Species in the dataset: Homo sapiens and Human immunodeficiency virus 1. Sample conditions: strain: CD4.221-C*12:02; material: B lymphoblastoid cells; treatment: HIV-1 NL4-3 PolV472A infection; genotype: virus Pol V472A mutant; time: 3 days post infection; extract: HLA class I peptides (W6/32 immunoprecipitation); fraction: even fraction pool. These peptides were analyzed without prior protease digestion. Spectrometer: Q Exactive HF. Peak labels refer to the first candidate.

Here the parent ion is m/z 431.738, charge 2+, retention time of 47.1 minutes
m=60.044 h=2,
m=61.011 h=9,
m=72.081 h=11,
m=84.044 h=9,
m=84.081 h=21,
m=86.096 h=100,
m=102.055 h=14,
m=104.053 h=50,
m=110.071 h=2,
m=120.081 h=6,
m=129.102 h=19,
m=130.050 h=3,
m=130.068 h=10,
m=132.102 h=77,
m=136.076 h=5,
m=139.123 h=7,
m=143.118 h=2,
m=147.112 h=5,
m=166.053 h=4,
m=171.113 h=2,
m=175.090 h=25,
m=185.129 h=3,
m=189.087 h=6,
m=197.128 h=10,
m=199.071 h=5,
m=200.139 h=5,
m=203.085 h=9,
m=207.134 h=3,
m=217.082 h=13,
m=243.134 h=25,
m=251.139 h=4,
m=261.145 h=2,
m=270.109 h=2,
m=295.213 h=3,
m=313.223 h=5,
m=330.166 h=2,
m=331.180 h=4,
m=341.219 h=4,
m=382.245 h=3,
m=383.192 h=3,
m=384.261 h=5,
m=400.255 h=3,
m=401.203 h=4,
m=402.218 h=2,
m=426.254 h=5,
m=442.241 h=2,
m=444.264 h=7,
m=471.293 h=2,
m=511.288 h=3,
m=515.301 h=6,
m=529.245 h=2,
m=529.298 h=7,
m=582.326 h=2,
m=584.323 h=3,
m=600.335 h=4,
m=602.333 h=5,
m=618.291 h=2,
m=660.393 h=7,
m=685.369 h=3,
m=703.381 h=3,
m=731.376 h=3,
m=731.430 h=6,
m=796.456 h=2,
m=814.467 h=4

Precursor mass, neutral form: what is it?
The m/z less the proton mass (1.00728), all multiplied by 2, is 861.461 Da.

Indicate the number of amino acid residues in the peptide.
The peptide has 8 residues.

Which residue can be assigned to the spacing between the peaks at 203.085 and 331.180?
The interval measures 128.095 and matches lysine (K), residue mass 128.095.

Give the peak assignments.
86.096 Imm-L/I | 132.102 y1 | 104.053 Imm-M | 175.090 a2 | 243.134 y2-H2O | 84.081 Imm-K-NH3 | 102.055 Imm-E | 217.082 int SE | 84.044 Imm-E-H2O | 203.085 b2 | 444.264 b4 | 660.393 y6 | 515.301 b5 | 731.430 y7 | 189.087 int SE-CO | 313.223 int AKL | 200.139 int AK | 384.261 int AKLA | 199.071 int SE-H2O | 602.333 b6 | 426.254 b4-H2O | 401.203 y4-H2O | 331.180 b3 | 400.255 int KLAS | 185.129 int LA | 703.381 a7 | 731.376 b7 | 584.323 b6-H2O | 261.145 y2 | 60.044 Imm-S | 330.166 y3-H2O

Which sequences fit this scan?
MAKLASEL
ID confidence: very strong

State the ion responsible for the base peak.
Assignment for m/z 86.096: Imm-L/I, i.e. the immonium ion of leucine or isoleucine.

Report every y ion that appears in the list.
y1, y2, y6 and y7.

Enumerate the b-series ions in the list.
b2, b3, b4, b5, b6 and b7.